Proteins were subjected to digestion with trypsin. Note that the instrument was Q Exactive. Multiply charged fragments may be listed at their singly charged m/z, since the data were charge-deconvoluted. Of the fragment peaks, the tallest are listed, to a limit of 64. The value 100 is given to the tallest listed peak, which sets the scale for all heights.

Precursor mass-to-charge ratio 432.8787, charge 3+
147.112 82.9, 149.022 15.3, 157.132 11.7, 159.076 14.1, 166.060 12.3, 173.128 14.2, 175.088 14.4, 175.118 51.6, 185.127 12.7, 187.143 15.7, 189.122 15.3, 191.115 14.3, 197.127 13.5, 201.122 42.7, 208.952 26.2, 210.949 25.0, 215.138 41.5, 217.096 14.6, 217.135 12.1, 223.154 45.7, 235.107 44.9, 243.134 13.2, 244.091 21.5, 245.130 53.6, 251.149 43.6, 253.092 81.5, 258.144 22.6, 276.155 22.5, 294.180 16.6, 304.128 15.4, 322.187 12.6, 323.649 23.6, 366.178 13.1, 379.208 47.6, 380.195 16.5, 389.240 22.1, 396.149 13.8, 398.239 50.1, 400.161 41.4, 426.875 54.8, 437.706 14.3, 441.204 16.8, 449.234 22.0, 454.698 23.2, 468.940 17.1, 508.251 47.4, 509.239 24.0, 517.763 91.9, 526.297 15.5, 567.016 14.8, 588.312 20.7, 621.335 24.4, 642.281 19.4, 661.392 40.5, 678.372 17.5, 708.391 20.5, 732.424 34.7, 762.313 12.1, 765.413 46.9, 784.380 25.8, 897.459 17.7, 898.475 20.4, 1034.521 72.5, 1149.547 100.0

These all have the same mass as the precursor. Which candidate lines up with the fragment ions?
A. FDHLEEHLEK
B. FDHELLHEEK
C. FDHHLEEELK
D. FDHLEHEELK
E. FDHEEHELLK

FDHLEEHLEK, candidate A. b and y ions that find a matching peak: 13 for A, 9 for B, 9 for C, 11 for D and 8 for E.

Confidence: 0.99
Peak annotations: 147.112 (y_1), 235.107 (a_2), 258.144 (y_2-H2O), 276.155 (y_2), 366.178 (internal DHL), 389.240 (y_3), 396.149 (internal EEH), 400.161 (b_3), 426.875 (prec-H2O 3+), 449.234 (y_7 2+), 454.698 (b_7 2+), 517.763 (y_8 2+), 526.297 (y_4), 642.281 (b_5), 784.380 (y_6), 897.459 (y_7), 1034.521 (y_8), 1149.547 (y_9)